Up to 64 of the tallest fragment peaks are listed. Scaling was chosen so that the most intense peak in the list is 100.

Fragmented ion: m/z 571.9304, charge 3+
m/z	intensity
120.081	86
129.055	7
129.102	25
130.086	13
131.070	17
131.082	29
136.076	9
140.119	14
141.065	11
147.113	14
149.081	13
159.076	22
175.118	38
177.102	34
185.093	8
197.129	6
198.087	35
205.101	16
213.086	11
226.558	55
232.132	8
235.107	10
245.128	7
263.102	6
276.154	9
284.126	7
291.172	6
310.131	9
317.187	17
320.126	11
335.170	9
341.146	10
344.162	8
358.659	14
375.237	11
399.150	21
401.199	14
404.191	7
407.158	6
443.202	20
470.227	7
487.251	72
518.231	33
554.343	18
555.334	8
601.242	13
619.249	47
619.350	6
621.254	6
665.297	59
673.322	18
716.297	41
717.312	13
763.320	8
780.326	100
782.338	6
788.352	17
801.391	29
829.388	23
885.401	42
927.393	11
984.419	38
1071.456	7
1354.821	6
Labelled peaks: 147.11 (y1), 276.15 (y2), 487.25 (y4), 673.32 (y6), 788.35 (y7), 885.40 (y8), 443.20 (y8^2+), 619.25 (b5), 310.13 (b5^2+), 716.30 (b6), 358.66 (b6^2+), 829.39 (b7), 129.10 (y1-H2O), 130.09 (y1-NH3), 470.23 (y4-NH3), 601.24 (b5-H2O), 801.39 (a7), 284.13 (PDA internal), 341.15 (PNE internal), 399.15 (PDAD internal)
Ranked matches:
- SMREDPLPDADPNEK - 99%
PTMs: none | Calculated mass: 1712.7676 Da | Precursor mass error: +1.1 ppm | Intensity explained: 35% | Cleavages seen: 8 of 14 | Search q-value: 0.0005 | Observed mass: 1712.769 Da | Stretches of unproven order: S1-D5, A10-D11, P12-N13

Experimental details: Derived from Arabidopsis thaliana. The study asks how root TGA1 and TGA4 transcription factors integrate shoot-derived nitrogen deficiency signals (CEPD1, CEPD2, CEPDL2) and sufficiency signals (GrxS1-S8) to regulate high-affinity nitrate uptake in Arabidopsis. Proteins were subjected to digestion with trypsin. Acquired on Orbitrap Exploris 480 with HCD.